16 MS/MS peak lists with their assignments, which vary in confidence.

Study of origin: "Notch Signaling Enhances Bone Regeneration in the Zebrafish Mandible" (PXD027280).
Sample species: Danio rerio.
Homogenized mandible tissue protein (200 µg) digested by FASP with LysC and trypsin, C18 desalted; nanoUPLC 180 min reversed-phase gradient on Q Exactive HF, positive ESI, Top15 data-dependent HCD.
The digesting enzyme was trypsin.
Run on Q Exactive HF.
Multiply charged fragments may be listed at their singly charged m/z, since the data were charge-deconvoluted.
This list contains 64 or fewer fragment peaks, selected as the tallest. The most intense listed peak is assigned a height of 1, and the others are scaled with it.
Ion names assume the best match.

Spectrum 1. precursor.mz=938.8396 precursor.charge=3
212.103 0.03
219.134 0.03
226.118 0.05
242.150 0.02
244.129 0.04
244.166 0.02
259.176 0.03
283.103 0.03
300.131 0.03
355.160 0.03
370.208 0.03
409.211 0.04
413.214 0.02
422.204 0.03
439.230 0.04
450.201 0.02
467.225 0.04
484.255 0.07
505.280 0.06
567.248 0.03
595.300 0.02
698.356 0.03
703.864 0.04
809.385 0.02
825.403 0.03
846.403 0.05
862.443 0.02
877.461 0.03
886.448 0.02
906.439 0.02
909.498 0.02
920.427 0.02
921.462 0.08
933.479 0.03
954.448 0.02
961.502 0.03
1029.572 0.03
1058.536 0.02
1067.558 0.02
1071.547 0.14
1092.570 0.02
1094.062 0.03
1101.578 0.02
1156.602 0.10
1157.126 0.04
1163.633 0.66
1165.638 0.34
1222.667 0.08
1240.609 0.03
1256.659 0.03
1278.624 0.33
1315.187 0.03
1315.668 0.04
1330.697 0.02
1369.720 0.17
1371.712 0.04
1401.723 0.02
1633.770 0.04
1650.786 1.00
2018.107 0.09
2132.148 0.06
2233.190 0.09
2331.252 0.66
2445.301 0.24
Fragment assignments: {"505.280": "y4", "846.403": "y7", "1071.547": "y9", "1256.659": "y11", "2018.107": "y18", "2132.148": "y19", "2233.190": "y20", "1165.638": "y21^2", "1315.187": "y24^2", "242.150": "b3", "370.208": "b4", "484.255": "b5", "1157.126": "y21-NH3^2", "467.225": "b5-NH3", "300.131": "internal GQN", "413.214": "internal LGQN"}
What it could be:
1. ALGQNPTNAEVLHVLGKPKPEDMQVK picked at isotope +1 [0.90]
Formula: C123H205N35O38S
Cleavages seen: 11 of 25
Taxon: Danio rerio
Precursor neutral mass: 2813.497 Da (M+1 peak)

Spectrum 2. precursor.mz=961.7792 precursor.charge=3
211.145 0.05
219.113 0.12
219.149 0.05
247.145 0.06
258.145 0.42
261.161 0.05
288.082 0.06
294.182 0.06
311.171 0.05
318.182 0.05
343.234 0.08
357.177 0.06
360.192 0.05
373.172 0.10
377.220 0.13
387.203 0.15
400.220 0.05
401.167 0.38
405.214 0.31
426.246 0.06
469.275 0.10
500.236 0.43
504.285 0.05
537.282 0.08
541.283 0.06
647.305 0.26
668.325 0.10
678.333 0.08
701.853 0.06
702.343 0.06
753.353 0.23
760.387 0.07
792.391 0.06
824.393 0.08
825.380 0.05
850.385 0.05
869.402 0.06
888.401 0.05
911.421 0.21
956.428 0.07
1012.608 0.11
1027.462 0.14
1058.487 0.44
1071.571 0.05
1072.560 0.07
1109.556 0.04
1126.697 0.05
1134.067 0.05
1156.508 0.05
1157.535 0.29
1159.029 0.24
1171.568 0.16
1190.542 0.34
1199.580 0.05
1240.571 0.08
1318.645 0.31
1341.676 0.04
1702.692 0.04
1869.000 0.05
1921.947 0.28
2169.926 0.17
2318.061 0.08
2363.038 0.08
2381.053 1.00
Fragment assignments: {"294.182": "y2", "537.282": "y4", "668.325": "y5", "869.402": "y7", "956.428": "y8", "1027.462": "y9", "1156.508": "y10", "1702.692": "y15", "2169.926": "y19", "1190.542": "y21^2", "258.145": "b3", "405.214": "b4", "504.285": "b5", "2363.038": "y21-NH3", "387.203": "b4-H2O", "377.220": "a4", "318.182": "internal VAF", "678.333": "internal PISGWH"}
What it could be:
1. SVAFVPISGWHGDNM(+15.99)LEASSNMGWFK [0.85]
Formula: C130H187N33O38S2
Cleavages seen: 12 of 25
Taxon: Danio rerio
Precursor neutral mass: 2882.316 Da
Cleavage: one end was not made by the enzyme

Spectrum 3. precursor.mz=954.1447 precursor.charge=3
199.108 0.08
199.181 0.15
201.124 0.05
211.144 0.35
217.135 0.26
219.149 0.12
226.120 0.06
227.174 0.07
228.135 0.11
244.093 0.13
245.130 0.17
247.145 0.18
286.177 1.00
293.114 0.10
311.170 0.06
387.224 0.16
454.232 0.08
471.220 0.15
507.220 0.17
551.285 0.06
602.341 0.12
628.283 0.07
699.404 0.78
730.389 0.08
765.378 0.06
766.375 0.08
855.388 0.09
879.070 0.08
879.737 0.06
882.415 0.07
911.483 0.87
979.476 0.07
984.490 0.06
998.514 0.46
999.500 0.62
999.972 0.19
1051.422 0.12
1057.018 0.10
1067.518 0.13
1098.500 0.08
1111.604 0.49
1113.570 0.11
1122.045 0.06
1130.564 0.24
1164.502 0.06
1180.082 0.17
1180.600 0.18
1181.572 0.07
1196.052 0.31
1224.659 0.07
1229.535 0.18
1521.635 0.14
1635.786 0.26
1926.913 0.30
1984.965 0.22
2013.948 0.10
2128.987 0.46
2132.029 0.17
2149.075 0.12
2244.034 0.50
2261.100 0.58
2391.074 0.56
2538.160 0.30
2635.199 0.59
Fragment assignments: {"699.404": "y6", "911.483": "y8", "998.514": "y9", "1111.604": "y10", "244.093": "b2", "471.220": "b4", "1229.535": "b10", "1521.635": "b12", "454.232": "internal PNLE"}
What it could be:
1. ENLNPTWNEMYELILSPDPNLEVK picked at isotope +2 [0.90]
Formula: C128H196N30O42S
Cleavages seen: 8 of 23
Taxon: Danio rerio
Precursor neutral mass: 2859.412 Da (M+2 peak)

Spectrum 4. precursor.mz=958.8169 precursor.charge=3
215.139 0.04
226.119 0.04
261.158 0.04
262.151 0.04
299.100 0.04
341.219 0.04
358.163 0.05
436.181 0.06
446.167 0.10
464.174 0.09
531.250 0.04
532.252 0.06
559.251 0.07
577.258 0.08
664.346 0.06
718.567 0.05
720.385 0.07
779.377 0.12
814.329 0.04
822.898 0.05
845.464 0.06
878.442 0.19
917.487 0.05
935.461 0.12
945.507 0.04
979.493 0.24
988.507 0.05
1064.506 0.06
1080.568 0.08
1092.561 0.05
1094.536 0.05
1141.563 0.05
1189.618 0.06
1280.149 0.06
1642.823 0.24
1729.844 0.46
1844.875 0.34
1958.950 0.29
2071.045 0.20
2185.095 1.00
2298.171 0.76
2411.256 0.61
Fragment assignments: {"1080.568": "y10", "1642.823": "y15", "1729.844": "y16", "1844.875": "y17", "979.493": "y18^2", "2071.045": "y19", "2185.095": "y20", "2298.171": "y21", "2411.256": "y22", "464.174": "b5", "577.258": "b6", "917.487": "b9", "299.100": "b4-H2O", "446.167": "b5-H2O", "559.251": "b6-H2O", "436.181": "a5", "261.158": "internal FL", "341.219": "internal LIN"}
What it could be:
1. DGSGFLINLIDSPGH(+57.02)VDFSSEVTAALR [0.25]
2. DGSGFLINLIDSPGHVD(+57.02)FSSEVTAALR [0.10]
Precursor neutral mass: 2873.429 Da

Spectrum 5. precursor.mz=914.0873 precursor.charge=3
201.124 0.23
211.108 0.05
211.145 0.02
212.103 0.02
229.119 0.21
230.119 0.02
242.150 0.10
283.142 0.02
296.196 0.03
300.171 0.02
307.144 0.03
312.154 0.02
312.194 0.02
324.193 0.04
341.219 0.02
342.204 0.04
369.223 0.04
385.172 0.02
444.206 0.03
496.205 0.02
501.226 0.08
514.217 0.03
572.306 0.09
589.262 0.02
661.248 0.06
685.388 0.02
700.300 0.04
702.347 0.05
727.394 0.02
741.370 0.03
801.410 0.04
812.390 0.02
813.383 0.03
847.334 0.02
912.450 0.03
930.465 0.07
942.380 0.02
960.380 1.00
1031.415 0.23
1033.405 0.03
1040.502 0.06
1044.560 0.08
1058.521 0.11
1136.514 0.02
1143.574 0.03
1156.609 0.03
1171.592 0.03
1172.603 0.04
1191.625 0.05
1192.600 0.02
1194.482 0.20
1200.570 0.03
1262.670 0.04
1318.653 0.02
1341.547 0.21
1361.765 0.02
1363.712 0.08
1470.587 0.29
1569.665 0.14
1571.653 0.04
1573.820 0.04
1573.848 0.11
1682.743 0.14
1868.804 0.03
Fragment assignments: {"307.144": "y2", "444.206": "y3", "501.226": "y4", "661.248": "y5", "847.334": "y6", "960.380": "y7", "1031.415": "y8", "1194.482": "y9", "1341.547": "y10", "1470.587": "y11", "1569.665": "y12", "1682.743": "y13", "1868.804": "y14", "229.119": "b2", "342.204": "b3", "1058.521": "b9", "1171.592": "b10", "211.108": "b2-H2O", "324.193": "b3-H2O", "1040.502": "b9-H2O", "201.124": "a2", "242.150": "internal IQ", "300.171": "internal LW", "341.219": "internal VIQ"}
What it could be:
1. EVIQSDSLWLVEFYAP(+15.99)WC(+57.02)GHC(+57.02)K [0.85]
Formula: C125H178N30O36S2
Cleavages seen: 15 of 21
Taxon: Danio rerio
Precursor neutral mass: 2739.240 Da

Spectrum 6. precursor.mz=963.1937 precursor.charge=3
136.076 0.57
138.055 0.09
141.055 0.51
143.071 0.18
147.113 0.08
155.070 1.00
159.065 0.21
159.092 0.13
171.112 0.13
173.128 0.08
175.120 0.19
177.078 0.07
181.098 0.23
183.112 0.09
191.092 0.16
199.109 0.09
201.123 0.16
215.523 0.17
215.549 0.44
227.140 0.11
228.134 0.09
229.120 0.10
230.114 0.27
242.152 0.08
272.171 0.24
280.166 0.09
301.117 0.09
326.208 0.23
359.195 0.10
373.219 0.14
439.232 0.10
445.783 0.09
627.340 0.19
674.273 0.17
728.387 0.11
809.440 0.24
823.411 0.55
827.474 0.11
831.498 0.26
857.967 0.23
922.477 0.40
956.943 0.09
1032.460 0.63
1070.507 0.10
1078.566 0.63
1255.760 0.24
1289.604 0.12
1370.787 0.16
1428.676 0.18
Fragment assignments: {"175.120": "y1", "272.171": "y2", "373.219": "y3", "823.411": "y7", "922.477": "y8", "1078.566": "y10", "229.120": "b2", "627.340": "b6", "728.387": "b7", "809.440": "b8-H2O", "201.123": "a2", "136.076": "immonium Y"}
What it could be:
1. EVVEAVTVVETPPM(+15.99)IVVGVVGYVMTPR picked at isotope +1 [0.80]
2. EVVEAVTVVETPP(+15.99)MIVVGVVGYVMTPR picked at isotope +1 [0.10]
Taxon: Danio rerio
Precursor neutral mass: 2886.559 Da (M+1 peak)

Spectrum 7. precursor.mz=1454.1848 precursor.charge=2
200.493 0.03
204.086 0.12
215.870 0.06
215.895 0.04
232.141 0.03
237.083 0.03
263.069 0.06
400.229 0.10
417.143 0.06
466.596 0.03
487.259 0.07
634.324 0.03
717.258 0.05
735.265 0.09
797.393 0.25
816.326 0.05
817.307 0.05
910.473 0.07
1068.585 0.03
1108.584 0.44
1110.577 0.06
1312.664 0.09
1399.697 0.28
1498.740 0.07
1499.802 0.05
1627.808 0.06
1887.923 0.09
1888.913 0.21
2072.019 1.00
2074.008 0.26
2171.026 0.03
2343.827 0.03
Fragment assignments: {"232.141": "y2", "400.229": "y4", "487.259": "y5", "634.324": "y6", "797.393": "y7", "910.473": "y8", "1108.584": "y10", "1312.664": "y12", "1399.697": "y13", "1627.808": "y15", "1887.923": "y17", "2072.019": "y19", "263.069": "b2", "735.265": "b7", "417.143": "b4-H2O", "717.258": "b7-H2O", "816.326": "b8-H2O", "817.307": "b8-NH3", "1888.913": "y17 isotope"}
What it could be:
1. M(+15.99)DATANDVPSPYEVSGFPTIYFSPAGR picked at isotope +2 [0.99]
Formula: C130H189N31O43S
Cleavages seen: 14 of 26
Taxon: Danio rerio
Precursor neutral mass: 2906.355 Da (M+2 peak)

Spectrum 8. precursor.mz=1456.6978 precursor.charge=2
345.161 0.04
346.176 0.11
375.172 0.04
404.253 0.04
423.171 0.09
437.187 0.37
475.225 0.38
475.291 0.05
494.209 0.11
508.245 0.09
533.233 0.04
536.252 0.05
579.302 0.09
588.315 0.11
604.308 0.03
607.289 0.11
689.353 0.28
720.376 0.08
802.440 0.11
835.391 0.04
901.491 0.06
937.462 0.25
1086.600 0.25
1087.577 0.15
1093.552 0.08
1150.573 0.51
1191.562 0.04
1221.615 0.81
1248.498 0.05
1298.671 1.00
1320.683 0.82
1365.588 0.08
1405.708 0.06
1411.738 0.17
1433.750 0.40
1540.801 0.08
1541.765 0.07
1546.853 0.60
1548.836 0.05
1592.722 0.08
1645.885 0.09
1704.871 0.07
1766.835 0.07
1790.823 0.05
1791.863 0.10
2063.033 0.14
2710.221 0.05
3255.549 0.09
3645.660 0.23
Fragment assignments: {"404.253": "y4", "475.291": "y5", "937.462": "y9", "1093.552": "y11", "1150.573": "y12", "1221.615": "y13", "1320.683": "y14", "1433.750": "y15", "1546.853": "y16", "1645.885": "y17", "2063.033": "y21", "375.172": "b3", "533.233": "b5", "1365.588": "b13", "1248.498": "b12-H2O"}
What it could be:
1. NM(+15.99)ITGTSQADC(+57.02)AVLIVAGGVGEFEAGISK picked at isotope +1 [0.80]
2. NM(+15.99)ITGTSQ(+0.98)ADC(+57.02)AVLIVAGGVGEFEAGISK [0.10]
Taxon: Danio rerio
Precursor neutral mass: 2911.381 Da (M+1 peak)

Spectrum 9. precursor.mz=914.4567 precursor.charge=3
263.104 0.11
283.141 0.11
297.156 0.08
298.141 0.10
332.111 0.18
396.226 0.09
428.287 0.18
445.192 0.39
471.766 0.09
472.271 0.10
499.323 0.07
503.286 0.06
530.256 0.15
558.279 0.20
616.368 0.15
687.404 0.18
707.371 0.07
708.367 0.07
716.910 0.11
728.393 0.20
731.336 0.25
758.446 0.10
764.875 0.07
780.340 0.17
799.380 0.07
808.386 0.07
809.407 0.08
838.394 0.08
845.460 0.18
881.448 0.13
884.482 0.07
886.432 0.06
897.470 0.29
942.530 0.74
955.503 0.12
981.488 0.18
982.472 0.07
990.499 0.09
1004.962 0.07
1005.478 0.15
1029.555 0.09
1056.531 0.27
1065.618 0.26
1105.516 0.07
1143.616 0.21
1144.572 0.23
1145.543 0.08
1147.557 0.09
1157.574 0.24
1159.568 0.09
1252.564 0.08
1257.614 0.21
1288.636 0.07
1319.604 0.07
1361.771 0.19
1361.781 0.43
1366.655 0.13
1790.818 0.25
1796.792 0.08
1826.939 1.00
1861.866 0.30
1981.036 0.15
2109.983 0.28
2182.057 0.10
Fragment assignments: {"428.287": "y4", "499.323": "y5", "728.393": "y7", "884.482": "y9", "1056.531": "y11", "1157.574": "y12"}
What it could be:
1. IVAYLQSFDEITAMTGDGVNDAPALK picked at isotope +2 [0.85]
2. IVAYLQ(+0.98)SFDEITAMTGDGVNDAPALK picked at isotope +1 [0.05]
Formula: C121H191N29O41S
Cleavages seen: 6 of 25
Taxon: Danio rerio
Precursor neutral mass: 2740.348 Da (M+2 peak)

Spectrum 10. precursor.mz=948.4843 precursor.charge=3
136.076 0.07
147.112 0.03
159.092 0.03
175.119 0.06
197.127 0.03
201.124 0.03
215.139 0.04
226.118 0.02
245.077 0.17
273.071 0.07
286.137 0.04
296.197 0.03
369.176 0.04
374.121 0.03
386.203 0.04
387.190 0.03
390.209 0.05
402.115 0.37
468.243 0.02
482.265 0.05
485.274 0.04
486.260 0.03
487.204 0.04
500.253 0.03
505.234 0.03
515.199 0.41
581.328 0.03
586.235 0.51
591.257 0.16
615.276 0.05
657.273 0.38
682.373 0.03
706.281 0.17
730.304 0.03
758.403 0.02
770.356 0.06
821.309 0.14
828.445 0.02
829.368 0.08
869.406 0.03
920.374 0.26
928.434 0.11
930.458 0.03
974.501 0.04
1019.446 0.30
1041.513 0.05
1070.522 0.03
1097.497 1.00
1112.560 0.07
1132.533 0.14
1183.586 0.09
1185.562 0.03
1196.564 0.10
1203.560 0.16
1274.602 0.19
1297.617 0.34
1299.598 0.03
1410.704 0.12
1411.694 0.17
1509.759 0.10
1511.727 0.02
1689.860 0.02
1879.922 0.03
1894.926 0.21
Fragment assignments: {"175.119": "y1", "390.209": "y3", "505.234": "y4", "1097.497": "y9", "1196.564": "y10", "1297.617": "y11", "1410.704": "y12", "1509.759": "y13", "201.124": "b2", "482.265": "b9^2", "136.076": "immonium Y"}
What it could be:
1. ISEAYLGKTVSNAVITVPAYFNDSQR [0.90]
Formula: C127H199N33O41
Cleavages seen: 10 of 25
Taxon: Danio rerio
Precursor neutral mass: 2842.431 Da
Cleavage: one end was not made by the enzyme

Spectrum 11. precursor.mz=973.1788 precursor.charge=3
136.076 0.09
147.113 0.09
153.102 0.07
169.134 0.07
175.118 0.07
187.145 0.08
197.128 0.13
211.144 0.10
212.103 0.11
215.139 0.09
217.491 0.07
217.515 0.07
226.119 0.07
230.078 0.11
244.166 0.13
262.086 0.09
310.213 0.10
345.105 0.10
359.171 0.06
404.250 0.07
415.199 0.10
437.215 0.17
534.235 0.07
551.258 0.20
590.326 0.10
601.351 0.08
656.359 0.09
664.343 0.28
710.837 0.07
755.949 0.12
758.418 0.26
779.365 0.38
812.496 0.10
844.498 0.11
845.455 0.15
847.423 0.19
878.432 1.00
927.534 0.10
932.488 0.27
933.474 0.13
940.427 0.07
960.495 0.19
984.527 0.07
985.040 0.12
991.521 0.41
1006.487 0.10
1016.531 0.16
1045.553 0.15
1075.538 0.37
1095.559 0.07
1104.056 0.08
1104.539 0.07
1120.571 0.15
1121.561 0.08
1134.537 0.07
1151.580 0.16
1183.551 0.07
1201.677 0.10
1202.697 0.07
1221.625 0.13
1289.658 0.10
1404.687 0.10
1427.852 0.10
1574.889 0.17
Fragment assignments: {"147.113": "y1", "847.423": "y7", "960.495": "y8", "1075.538": "y9", "1289.658": "y11", "1404.687": "y12", "211.144": "b2", "310.213": "b3"}
What it could be:
1. IPVLENLGATLDQFDTIDLSDNEVRK picked at isotope +2 [0.85]
Formula: C127H207N33O45
Cleavages seen: 8 of 25
Taxon: Danio rerio
Precursor neutral mass: 2916.515 Da (M+2 peak)

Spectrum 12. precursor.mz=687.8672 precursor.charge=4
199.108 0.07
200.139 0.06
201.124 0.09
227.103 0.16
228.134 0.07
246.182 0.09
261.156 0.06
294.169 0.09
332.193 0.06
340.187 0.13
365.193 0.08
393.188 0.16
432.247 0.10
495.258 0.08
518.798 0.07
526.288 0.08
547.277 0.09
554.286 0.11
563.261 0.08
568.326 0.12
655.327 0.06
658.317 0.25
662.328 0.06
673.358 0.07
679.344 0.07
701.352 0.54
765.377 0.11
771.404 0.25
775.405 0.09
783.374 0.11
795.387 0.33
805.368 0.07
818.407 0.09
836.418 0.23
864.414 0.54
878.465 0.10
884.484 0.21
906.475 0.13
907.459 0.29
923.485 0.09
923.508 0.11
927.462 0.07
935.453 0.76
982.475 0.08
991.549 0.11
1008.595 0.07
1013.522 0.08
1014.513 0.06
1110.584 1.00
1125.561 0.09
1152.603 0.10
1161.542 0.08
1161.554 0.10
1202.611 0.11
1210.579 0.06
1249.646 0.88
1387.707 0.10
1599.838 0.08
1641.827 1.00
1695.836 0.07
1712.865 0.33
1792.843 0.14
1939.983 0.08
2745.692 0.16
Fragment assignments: {"246.182": "y2", "432.247": "y4", "547.277": "y5", "795.387": "y7", "1152.603": "y10", "1249.646": "y11", "1641.827": "y15", "1712.865": "y16", "1939.983": "y18", "568.326": "b5", "923.508": "b8", "518.798": "b9^2", "1695.836": "y16-NH3", "906.475": "b8-NH3", "673.358": "b13-NH3^2", "393.188": "internal PGTH"}
What it could be:
1. RKPADLQNLAPGTHPPFITFN(+0.98)GEVK [0.90]
Formula: C125H194N34O36
Cleavages seen: 11 of 24
Taxon: Danio rerio
Precursor neutral mass: 2747.440 Da

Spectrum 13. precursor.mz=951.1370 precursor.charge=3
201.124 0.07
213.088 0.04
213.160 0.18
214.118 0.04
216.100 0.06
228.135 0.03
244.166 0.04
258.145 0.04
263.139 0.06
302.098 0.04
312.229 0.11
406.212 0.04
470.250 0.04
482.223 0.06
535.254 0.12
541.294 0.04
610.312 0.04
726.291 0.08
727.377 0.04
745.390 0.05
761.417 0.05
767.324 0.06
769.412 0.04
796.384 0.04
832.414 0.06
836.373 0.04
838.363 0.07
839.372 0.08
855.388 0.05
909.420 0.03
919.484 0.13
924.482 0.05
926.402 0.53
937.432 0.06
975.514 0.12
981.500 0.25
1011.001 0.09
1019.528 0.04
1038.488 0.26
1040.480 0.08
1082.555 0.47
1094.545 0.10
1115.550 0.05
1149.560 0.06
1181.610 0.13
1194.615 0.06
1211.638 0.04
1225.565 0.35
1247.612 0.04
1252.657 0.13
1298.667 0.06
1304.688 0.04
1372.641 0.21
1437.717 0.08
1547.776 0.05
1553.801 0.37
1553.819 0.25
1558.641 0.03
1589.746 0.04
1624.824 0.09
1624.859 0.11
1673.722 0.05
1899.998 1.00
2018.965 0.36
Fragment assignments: {"406.212": "y3", "535.254": "y4", "761.417": "y6", "924.482": "y7", "981.500": "y8", "1082.555": "y9", "1181.610": "y10", "1252.657": "y11", "1437.717": "y14", "2018.965": "y19", "745.390": "b7", "832.414": "b8", "258.145": "y2-NH3", "541.294": "b6-H2O", "727.377": "b7-H2O"}
What it could be:
1. TSVSLAWSPPEEEGGAAVTGYLIEMQK picked at isotope +1 [0.90]
Formula: C126H196N30O43S
Cleavages seen: 11 of 26
Taxon: Danio rerio
Precursor neutral mass: 2850.389 Da (M+1 peak)

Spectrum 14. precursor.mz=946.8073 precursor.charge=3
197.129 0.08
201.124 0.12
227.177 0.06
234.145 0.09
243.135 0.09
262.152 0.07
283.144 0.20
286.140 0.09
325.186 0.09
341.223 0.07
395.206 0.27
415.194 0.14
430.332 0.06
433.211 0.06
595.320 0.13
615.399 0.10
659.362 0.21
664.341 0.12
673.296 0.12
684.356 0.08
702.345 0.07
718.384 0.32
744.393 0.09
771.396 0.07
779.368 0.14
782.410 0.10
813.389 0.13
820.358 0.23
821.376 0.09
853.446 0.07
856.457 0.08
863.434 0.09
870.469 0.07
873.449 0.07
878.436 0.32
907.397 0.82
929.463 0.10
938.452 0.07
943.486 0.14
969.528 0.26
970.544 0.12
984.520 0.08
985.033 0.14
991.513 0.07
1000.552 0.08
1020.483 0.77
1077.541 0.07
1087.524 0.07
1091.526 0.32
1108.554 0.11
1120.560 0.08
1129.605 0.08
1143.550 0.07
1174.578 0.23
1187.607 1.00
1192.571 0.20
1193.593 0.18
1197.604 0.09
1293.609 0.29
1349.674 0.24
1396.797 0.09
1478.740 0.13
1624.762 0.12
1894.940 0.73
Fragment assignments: {"395.206": "y3", "673.296": "y5", "820.358": "y6", "907.397": "y7", "1020.483": "y8", "1091.526": "y9", "1192.571": "y10", "1293.609": "y11", "1624.762": "y14", "856.457": "b9", "969.528": "b10", "782.410": "b8-NH3", "433.211": "internal PSFT"}
What it could be:
1. VVSTGVQQGIPM(+15.99)PSFTTALSFYDGYR picked at isotope +1 [0.80]
2. VVSTGVQQGIP(+15.99)MPSFTTALSFYDGYR picked at isotope +1 [0.10]
Taxon: Danio rerio
Precursor neutral mass: 2837.400 Da (M+1 peak)

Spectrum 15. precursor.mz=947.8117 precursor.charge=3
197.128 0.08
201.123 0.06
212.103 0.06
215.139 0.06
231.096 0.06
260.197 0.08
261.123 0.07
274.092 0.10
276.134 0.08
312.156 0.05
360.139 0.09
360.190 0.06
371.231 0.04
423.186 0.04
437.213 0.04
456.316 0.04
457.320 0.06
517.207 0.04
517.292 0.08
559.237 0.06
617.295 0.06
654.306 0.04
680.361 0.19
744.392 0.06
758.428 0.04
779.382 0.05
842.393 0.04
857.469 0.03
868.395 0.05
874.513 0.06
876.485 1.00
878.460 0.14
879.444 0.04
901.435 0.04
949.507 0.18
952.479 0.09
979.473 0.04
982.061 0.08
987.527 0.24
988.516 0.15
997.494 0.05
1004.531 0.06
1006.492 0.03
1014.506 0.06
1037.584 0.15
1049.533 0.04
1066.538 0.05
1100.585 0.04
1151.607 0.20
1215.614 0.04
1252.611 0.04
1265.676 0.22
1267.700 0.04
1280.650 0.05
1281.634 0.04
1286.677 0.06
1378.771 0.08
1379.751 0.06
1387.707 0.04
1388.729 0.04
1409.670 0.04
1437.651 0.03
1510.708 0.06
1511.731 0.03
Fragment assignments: {"260.197": "y2", "517.292": "y4", "680.361": "y5", "876.485": "y7", "1004.531": "y8", "1151.607": "y9", "1280.650": "y10", "1409.670": "y11", "201.123": "b2", "559.237": "b5", "901.435": "b8", "1014.506": "b9", "371.231": "y3-H2O", "987.527": "y8-NH3", "312.156": "b3-H2O", "654.306": "b6-H2O", "997.494": "b9-NH3", "197.128": "internal PV", "215.139": "internal TI", "231.096": "internal TE", "276.134": "internal FQ", "360.139": "internal TEE", "360.190": "internal PVY", "617.295": "internal PVYQE"}
What it could be:
1. LSENN(+0.98)IQTIFAVTEEFQPVYQELK [0.65]
2. LSEN(+0.98)NIQTIFAVTEEFQPVYQELK [0.35]
Taxon: Danio rerio
Precursor neutral mass: 2840.413 Da

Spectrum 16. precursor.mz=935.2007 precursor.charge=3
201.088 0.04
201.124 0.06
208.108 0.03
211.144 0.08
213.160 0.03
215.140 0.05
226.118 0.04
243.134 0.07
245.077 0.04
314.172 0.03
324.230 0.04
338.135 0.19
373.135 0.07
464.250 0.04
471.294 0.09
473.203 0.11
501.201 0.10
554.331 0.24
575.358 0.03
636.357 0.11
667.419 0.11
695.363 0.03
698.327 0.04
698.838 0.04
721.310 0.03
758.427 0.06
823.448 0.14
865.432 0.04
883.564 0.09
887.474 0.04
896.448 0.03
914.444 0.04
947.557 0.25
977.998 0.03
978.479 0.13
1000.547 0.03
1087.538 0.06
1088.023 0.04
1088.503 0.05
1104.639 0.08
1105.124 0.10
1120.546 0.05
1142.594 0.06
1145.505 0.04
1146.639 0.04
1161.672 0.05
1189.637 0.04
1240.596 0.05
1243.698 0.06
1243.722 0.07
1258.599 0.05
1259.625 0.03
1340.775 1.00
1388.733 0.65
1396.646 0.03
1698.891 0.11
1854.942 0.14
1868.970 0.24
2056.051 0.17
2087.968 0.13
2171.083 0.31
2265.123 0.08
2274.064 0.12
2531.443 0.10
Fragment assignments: {"823.448": "y9", "1243.722": "y13", "1340.775": "y14", "947.557": "y20^2", "1104.639": "y23^2", "201.088": "b2", "2531.443": "b27", "464.250": "b5-H2O", "226.118": "internal PAG", "324.230": "internal PLI", "554.331": "internal PTGLGK"}
What it could be:
1. EAAPLINSLPTGLGKPPPLLPAGTGPAPR picked at isotope +1 [0.65]
2. EAAPLIN(+0.98)SLPTGLGKPPPLLPAGTGPAPR [0.25]
Taxon: Danio rerio
Precursor neutral mass: 2802.580 Da (M+1 peak)